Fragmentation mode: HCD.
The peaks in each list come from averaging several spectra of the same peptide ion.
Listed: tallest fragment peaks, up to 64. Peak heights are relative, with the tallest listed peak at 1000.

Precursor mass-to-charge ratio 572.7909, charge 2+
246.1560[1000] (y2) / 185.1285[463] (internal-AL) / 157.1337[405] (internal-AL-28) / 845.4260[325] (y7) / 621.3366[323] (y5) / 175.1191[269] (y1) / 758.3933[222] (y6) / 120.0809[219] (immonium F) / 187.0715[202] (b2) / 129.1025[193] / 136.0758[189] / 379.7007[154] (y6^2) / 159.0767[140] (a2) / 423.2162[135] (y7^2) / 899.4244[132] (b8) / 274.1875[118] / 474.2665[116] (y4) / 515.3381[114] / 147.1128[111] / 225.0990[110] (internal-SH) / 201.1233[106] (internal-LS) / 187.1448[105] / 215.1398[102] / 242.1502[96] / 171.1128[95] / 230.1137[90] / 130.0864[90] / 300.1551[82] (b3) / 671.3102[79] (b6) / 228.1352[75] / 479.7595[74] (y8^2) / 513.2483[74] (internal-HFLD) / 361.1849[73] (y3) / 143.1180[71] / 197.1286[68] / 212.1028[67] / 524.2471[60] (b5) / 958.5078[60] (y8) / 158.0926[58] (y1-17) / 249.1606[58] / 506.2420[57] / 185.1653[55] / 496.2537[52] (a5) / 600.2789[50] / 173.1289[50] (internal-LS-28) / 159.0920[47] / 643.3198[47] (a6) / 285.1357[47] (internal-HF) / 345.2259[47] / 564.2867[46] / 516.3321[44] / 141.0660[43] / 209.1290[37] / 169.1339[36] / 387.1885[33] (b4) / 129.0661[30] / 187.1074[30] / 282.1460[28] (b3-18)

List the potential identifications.
DALSHFLDAR
Probability: 99%
Not ruled out: none

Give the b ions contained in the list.
b2, b3, b4, b5, b6 and b8.

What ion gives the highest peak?
It is y2 at m/z 246.1560: the last 2 residues (AR), charge 1+.

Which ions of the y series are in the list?
y1, y2, y3, y4, y5, y6, y7 and y8.

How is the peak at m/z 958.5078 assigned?
That's y8 at m/z 958.5078, in other words the last 8 residues (LSHFLDAR), charge 1+.